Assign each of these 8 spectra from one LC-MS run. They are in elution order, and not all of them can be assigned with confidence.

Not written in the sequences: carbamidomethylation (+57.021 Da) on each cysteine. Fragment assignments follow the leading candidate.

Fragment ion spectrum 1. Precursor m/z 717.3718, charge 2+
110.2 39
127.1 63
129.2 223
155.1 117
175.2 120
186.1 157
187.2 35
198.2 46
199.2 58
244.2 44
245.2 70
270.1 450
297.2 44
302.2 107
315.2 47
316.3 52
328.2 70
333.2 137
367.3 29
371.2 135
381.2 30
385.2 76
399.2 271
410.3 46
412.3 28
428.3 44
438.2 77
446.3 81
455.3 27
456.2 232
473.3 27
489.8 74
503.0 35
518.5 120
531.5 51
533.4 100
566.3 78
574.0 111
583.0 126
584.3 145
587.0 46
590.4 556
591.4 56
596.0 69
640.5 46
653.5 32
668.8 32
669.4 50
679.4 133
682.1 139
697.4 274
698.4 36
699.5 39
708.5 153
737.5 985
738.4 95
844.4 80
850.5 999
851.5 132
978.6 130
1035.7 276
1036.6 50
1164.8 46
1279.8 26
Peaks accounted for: 175.2 (y1 +R), 333.2 (y3 +GT), 446.3 (y4 +I), 533.4 (y5 +S), 590.4 (y6 +G), 737.5 (y7 +F), 850.5 (y8 +L), 978.6 (y9 +K), 489.8 (y9++), 1035.7 (y10 +G), 518.5 (y10++), 1164.8 (y11 +E), 583.0 (y11++), 1279.8 (y12 +D), 640.5 (y12++), 668.8 (y13++ +G), 155.1 (b2 +(+26)-AG), 270.1 (b3 +D), 399.2 (b4 +E), 456.2 (b5 +G), 584.3 (b6 +K), 697.4 (b7 +L), 844.4 (b8 +F), 315.2 (y3-H2O), 316.3 (y3-NH3), 574.0 (y11-H2O++), 381.2 (b4-H2O), 438.2 (b5-H2O), 566.3 (b6-H2O), 679.4 (b7-H2O), 127.1 (a2), 371.2 (a4), 708.5 (precursor-H2O++), 591.4 (y6 M+1), 698.4 (b7 M+1), 738.4 (y7 M+1), 851.5 (y8 M+1), 1036.6 (y10 M+1)
Peptide: (+26)-AGDEGKLFGSIGTR, high, 85%
Precursor mass error: -1.4 ppm

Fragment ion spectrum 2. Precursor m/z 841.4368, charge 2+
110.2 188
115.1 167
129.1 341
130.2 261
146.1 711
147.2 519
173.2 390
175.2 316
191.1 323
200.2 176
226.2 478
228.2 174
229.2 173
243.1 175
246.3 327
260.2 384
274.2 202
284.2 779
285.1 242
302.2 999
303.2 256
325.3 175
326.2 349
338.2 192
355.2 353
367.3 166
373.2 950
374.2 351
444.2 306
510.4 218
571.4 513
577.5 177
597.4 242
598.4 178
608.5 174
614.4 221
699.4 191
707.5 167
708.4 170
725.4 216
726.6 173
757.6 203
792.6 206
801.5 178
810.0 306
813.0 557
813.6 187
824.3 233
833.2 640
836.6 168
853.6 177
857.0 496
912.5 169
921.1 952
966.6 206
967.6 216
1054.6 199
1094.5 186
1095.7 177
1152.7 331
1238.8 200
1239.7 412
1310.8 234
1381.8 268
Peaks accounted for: 147.2 (y1 +K), 260.2 (y2 +L), 510.4 (y4 +HL), 597.4 (y5 +S), 725.4 (y6 +Q), 853.6 (y7 +Q), 966.6 (y8 +L), 1238.8 (y11 +SGQ), 302.2 (b2 +(ac)-MQ), 373.2 (b3 +A), 444.2 (b4 +A), 129.1 (y1-H2O), 243.1 (y2-NH3), 707.5 (y6-H2O), 708.4 (y6-NH3), 836.6 (y7-NH3), 284.2 (b2-H2O), 146.1 (a1), 274.2 (a2), 355.2 (b3-H2O or y3-H2O), 110.2 (Imm-H)
Peptide: (ac)-MQAASGQLQQSHLLK, low, 55%

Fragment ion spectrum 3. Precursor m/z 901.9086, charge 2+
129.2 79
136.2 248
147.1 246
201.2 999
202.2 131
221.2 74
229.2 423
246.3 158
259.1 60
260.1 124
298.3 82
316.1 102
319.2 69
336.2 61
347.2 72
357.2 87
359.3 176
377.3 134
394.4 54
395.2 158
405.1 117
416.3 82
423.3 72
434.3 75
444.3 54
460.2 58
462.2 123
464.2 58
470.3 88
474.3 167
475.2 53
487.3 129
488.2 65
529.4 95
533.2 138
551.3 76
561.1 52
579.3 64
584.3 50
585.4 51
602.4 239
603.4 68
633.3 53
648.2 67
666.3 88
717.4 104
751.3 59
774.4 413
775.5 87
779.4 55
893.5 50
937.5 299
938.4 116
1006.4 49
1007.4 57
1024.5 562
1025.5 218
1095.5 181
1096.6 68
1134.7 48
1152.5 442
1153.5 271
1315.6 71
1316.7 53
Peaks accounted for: 147.1 (y1 +K), 246.3 (y2 +V), 359.3 (y3 +I), 474.3 (y4 +D), 602.4 (y5 +Q), 717.4 (y6 +D), 774.4 (y7 +G), 937.5 (y8 +Y), 1024.5 (y9 +S), 1095.5 (y10 +A), 1152.5 (y11 +G), 1315.6 (y12 +Y), 229.2 (b2 +DI), 316.1 (b3 +S), 488.2 (b5 +N(deam)G), 779.4 (b8 +YGA), 129.2 (y1-H2O), 584.3 (y5-H2O), 585.4 (y5-NH3), 1007.4 (y9-NH3), 1134.7 (y11-H2O), 298.3 (b3-H2O), 470.3 (b5-H2O), 633.3 (b6-H2O), 201.2 (a2), 460.2 (a5), 751.3 (a8), 136.2 (Imm-Y), 475.2 (y4 M+1), 603.4 (y5 M+1), 775.5 (y7 M+1), 938.4 (y8 M+1), 1025.5 (y9 M+1), 1096.6 (y10 M+1), 1153.5 (y11 M+1), 1316.7 (y12 M+1)
Peptide: DISN(deam)GYGASYGDQDIVK, high, 95%
Precursor mass error: +1.1 ppm

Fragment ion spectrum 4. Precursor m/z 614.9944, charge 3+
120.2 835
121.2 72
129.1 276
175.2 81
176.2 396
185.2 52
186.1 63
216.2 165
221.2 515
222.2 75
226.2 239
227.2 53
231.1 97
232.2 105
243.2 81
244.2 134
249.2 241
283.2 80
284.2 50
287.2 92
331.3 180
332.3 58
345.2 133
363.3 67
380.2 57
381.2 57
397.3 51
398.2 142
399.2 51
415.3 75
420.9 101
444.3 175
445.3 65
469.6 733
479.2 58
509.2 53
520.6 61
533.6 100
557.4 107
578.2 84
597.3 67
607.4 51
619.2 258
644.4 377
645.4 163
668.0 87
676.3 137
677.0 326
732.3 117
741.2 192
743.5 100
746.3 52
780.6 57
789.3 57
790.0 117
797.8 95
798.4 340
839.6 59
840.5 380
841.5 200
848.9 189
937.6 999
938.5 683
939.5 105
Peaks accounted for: 175.2 (y1 +R), 232.2 (y2 +G), 331.3 (y3 +V), 444.3 (y4 +I), 557.4 (y5 +L), 644.4 (y6 +S), 743.5 (y7 +V), 840.5 (y8 +P), 420.9 (y8++), 937.6 (y9 +P), 469.6 (y9++), 533.6 (y10++ +K), 619.2 (y12++ +GN), 676.3 (y13++ +N(deam)), 741.2 (y14++ +E), 848.9 (y16++ +TN), 249.2 (b2 +FT), 363.3 (b3 +N), 607.4 (b5 +EN(deam)), 839.6 (y16-H2O++), 231.1 (b2-H2O), 345.2 (b3-H2O), 221.2 (a2), 120.2 (Imm-F), 445.3 (y4 M+1), 645.4 (y6 M+1), 841.5 (y8 M+1), 938.5 (y9 M+1)
Peptide: FTNEN(deam)GNKPPVSLIVGR, moderate, 75% or FTNENGN(deam)KPPVSLIVGR, very low, 15%
These differ only in where the modification sits.
Protein match: Uncharacterized protein (SPN3US_0029, G5DEC2)

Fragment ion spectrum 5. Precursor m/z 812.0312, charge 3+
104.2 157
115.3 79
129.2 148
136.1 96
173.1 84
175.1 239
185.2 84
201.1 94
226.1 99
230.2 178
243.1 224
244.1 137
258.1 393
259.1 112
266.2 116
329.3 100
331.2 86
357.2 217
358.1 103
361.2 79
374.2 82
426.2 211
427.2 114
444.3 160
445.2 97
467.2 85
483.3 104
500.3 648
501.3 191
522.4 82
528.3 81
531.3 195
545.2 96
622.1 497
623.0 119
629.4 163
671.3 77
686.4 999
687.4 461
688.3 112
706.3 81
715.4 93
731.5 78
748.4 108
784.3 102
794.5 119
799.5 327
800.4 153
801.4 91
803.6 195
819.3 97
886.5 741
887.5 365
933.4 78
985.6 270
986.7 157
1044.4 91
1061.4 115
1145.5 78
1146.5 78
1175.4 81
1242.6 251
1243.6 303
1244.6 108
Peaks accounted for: 175.1 (y1 +R), 500.3 (y4 +PVE), 629.4 (y5 +E), 686.4 (y6 +G), 799.5 (y7 +L), 886.5 (y8 +S), 985.6 (y9 +V), 1145.5 (y10 +C), 1242.6 (y11 +P), 622.1 (y11++), 331.2 (b3 +SN(deam)Q), 706.3 (b6 +NTC), 819.3 (b7 +I), 933.4 (b8 +N), 1061.4 (b9 +Q), 483.3 (y4-NH3), 185.2 (b2-H2O), 528.3 (b5-H2O), 104.2 (Imm-M), 501.3 (y4 M+1), 800.4 (y7 M+1), 887.5 (y8 M+1), 986.7 (y9 M+1)
Peptide: SN(deam)QNTCINQMPCVSLGEPVER, low, 55% or SNQ(deam)NTCINQMPCVSLGEPVER, very low, 25% or SNQN(deam)TCINQMPCVSLGEPVER, very low, 15%
These differ only in where the modification sits.

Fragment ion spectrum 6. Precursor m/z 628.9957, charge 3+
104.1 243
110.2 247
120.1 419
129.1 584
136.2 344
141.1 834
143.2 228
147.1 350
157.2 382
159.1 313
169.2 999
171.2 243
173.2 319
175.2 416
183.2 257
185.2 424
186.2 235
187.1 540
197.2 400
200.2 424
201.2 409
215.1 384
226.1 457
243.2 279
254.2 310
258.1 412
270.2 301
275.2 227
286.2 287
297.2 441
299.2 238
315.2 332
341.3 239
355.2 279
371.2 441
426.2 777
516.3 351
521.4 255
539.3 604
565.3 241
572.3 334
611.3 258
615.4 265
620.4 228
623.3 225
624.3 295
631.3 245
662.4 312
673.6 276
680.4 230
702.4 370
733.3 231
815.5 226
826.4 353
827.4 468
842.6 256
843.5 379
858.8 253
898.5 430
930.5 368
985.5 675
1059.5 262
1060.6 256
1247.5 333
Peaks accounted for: 147.1 (y1 +K), 275.2 (y2 +K), 516.3 (y4 +QI), 631.3 (y5 +D), 702.4 (y6 +A), 815.5 (y7 +L), 930.5 (y8 +D), 1059.5 (y9 +E), 1247.5 (y11 +GM), 624.3 (y11++), 858.8 (y16++), 169.2 (b2 +(+26)-AA), 226.1 (b3 +G), 297.2 (b4 +A), 426.2 (b5 +E), 539.3 (b6 +L), 826.4 (b9 +VGM), 129.1 (y1-H2O), 521.4 (y9-H2O++), 615.4 (y11-H2O++), 620.4 (b7-H2O), 141.1 (a2), 623.3 (precursor-H2O+++), 104.1 (Imm-M)
Peptide: (+26)-AAGAELVGMEDLADQIKK, high, 85%
Precursor mass error: -0.5 ppm

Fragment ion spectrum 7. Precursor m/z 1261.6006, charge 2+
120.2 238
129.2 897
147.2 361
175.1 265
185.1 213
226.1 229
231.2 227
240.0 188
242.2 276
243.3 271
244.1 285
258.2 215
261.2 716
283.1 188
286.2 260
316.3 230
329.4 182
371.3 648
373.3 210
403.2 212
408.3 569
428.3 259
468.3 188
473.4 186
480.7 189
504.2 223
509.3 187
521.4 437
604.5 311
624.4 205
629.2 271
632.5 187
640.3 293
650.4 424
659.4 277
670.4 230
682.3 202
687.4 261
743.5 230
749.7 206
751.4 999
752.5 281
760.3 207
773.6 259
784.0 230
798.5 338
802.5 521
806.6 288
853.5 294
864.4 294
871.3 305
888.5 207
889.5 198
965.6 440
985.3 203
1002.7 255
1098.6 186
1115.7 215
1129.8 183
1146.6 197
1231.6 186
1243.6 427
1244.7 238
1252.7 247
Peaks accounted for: 147.2 (y1 +K), 261.2 (y2 +N), 408.3 (y3 +F), 521.4 (y4 +L), 650.4 (y5 +E), 751.4 (y6 +T), 864.4 (y7 +I), 965.6 (y8 +T), 242.2 (b2 +LK), 371.3 (b3 +E), 687.4 (b6 +TTN), 802.5 (b7 +N(deam)), 1231.6 (b11), 129.2 (y1-H2O), 244.1 (y2-NH3), 670.4 (b6-NH3), 1098.6 (b10-H2O), 659.4 (a6), 1252.7 (precursor-H2O++), 120.2 (Imm-F), 752.5 (y6 M+1)
Peptide: LKETTNN(deam)GQEDYYTITELFNK, high, 90%
Precursor mass error: +0.2 ppm
Protein match: Uncharacterized protein (SPN3US_0022, G5DEB5)

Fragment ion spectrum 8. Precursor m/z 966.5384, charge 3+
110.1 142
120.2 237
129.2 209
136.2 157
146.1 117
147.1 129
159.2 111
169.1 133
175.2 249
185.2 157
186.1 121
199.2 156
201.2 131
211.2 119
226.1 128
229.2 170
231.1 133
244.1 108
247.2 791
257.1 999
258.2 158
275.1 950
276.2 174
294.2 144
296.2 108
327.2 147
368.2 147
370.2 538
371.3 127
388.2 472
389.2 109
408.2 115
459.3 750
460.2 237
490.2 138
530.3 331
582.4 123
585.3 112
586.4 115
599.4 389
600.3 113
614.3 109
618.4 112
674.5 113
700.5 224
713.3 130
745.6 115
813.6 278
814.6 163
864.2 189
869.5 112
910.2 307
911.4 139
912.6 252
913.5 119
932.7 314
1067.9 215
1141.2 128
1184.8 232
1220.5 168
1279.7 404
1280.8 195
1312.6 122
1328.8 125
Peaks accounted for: 175.2 (y1 +R), 201.2 (y3++ +IL), 599.4 (y5 +PT), 700.5 (y6 +T), 813.6 (y7 +L), 912.6 (y8 +V), 1279.7 (y12), 864.2 (y16++), 932.7 (y17++ +H), 1067.9 (y20++ +GNV), 1184.8 (y22++ +SF), 1220.5 (y23++ +A), 1312.6 (y25++ +IA), 275.1 (b2 +(+26)-FT), 388.2 (b3 +I), 459.3 (b4 +A), 530.3 (b5 +A), 586.4 (b11++), 257.1 (b2-H2O), 370.2 (b3-H2O), 146.1 (a1), 247.2 (a2), 1141.2 (y21++ or b22-H2O++), 110.1 (Imm-H), 120.2 (Imm-F), 136.2 (Imm-Y), 371.3 (b3-H2O M+1), 389.2 (b3 M+1), 460.2 (b4 M+1), 600.3 (y5 M+1), 814.6 (y7 M+1), 913.5 (y8 M+1), 1280.8 (y12 M+1)
Peptide: (+26)-FTIAASFGNVHGVYKPGNVVLTPTILR, high, 90%
Precursor mass error: -1.0 ppm

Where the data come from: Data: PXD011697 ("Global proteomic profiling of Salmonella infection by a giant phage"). The specimen is from Salmonella phage SPN3US. Protease for the digest: trypsin. Spectra were acquired on Orbitrap Fusion Lumos. The fragment scans are low resolution (about ±0.5 m/z).